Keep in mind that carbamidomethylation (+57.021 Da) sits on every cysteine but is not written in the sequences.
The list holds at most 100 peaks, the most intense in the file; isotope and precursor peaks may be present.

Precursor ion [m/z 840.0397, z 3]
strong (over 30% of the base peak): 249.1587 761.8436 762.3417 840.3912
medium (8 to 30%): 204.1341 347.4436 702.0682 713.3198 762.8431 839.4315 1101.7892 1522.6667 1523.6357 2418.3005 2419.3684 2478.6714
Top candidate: YIDTDQPYPPGDESHNQELDGK 0.60
Ions assigned: y2 = 204.1341; a2 = 249.1587; y13^2 = 713.3198; y14^2 = 761.8436; y14^2 M+1 = 762.3417; y14^2 M+2 = 762.8431; y14 = 1522.6667

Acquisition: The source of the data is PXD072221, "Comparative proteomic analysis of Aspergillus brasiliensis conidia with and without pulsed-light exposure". Origin (species): Aspergillus brasiliensis CBS 101740. Digested with trypsin. Spectra were acquired on Q Exactive HF.